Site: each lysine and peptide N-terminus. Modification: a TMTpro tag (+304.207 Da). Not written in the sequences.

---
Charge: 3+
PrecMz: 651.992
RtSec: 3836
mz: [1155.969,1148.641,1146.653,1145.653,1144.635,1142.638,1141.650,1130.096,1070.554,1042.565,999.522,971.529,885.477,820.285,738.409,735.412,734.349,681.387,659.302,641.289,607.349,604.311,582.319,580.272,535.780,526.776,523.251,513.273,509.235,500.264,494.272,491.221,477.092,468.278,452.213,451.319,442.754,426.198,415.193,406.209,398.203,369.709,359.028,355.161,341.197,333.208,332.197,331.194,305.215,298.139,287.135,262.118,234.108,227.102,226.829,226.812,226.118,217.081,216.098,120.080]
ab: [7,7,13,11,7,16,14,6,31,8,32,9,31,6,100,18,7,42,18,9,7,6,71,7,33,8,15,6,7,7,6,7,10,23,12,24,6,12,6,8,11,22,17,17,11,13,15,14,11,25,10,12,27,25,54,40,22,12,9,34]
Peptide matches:
1. YNVGFNAPGAPEAGATN (99%)
Molecular formula: C80[13C]7H129N21[15N]2O28
Share of listed intensity explained: 58%
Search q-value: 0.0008
Source protein: Fimbrial protein pilA (pilA, Q6MNG6)
Location: 85-101
Taxon: Bdellovibrio bacteriovorus
Neutral mass: 1952.954 Da
Peptide ends: one end was not made by the enzyme
Fragment assignments: 234.108 (y2+); 659.302 (y7+); 468.278 (b1+); 582.319 (b2+); 681.387 (b3+); 738.409 (b4+); 885.477 (b5+); 999.522 (b6+); 1070.554 (b7+); 216.098 (y2-H2O+); 217.081 (y2-NH3+); 287.135 (y3-H2O+); 415.193 (y5-H2O+); 641.289 (y7-H2O+); 971.529 (a6+); 1042.565 (a7+); 226.118 (int(APG)); 227.102 (int(PE)); 262.118 (int(FN)); 298.139 (int(APE)); 355.161 (int(GAPE)); 426.198 (int(PEAGA)); 452.213 (int(PGAPE)); 523.251 (int(PGAPEA)); 120.080 (immonium F); 305.215 (intact tag)

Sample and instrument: The protease here was trypsin. Run on Orbitrap Fusion Lumos.